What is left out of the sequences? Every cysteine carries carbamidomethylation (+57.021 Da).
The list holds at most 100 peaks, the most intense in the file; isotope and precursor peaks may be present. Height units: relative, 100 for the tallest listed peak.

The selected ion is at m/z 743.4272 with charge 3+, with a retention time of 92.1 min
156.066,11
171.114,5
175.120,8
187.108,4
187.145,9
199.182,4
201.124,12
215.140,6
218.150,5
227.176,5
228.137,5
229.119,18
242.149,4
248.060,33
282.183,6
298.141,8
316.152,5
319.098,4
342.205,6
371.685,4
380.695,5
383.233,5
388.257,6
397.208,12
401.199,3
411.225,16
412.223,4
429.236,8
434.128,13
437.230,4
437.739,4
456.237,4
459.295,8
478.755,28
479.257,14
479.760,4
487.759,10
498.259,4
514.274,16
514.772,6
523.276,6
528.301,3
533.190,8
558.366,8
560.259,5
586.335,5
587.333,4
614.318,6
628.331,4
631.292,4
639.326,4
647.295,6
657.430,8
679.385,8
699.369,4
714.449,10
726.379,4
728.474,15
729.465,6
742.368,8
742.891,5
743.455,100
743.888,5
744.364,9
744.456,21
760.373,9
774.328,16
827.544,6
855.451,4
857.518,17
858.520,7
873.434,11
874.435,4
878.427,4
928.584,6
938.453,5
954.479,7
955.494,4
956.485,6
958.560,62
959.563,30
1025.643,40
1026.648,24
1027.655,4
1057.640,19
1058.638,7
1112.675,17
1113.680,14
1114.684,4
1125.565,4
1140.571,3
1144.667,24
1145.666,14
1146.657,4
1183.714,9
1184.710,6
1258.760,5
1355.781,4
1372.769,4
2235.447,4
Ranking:
- HDHAVSLLTAASPTIALLLER | 0.99
Modified residues: none
Formula: C99H166N28O30
Theoretical neutral mass: 2227.2325 Da
Error: +12.2 ppm
Explained intensity: 28%
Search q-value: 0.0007
From protein: Protein scribble homolog (SCRIB, Q14160)
Position in protein: 928-948
Organism: Homo sapiens
Observed mass: 2227.260 Da
Order not fixed by the main ion series: H1-V5, A16-E20
Annotated peaks:
- y1, 175.120
- b7-H2O++, 371.685
- b7++, 380.695
- internal-PTIA, 383.233
- b8++, 437.230
- b9-H2O++, 478.755
- b9-H2O++ isotope, 479.257
- b9-H2O++ 2nd isotope, 479.760
- b9++, 487.759
- b10-H2O++, 514.274
- b10-H2O++ isotope, 514.772
- b10++, 523.276
- b5, 560.259
- b6, 647.295
- y6, 714.449
- b7, 760.373
- y7, 827.544
- b8-H2O, 855.451
- y8, 928.584
- b9-H2O, 956.485
- y9, 1025.643
- y9 isotope, 1026.648
- y9 2nd isotope, 1027.655
- y10, 1112.675
- y10 isotope, 1113.680
- y10 2nd isotope, 1114.684
- y11, 1183.714
- y11 isotope, 1184.710
- y13, 1355.781
Likely interfering peptide: LDLSVTEAVVAGIAK (2+), giving y2 218.150, b2 229.119, b3 342.205, y4 388.257, b4 429.236, y5 459.295, y6 558.366, y7 657.430, y8 728.474, y9 857.518, y10 958.560, y12 1144.667, y14 1372.769

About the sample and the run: Organism(s): Homo sapiens. The sample: strain: HEK293T; material: cells; genotype: overexpression of Flag-tagged human RIPK1; treatment: anti-Flag pull-down of Flag-RIPK1; extract: anti-Flag immunoprecipitate, in-gel tryptic digest. Protein digestion was performed with trypsin. Instrument: Orbitrap Fusion (fragmentation by HCD).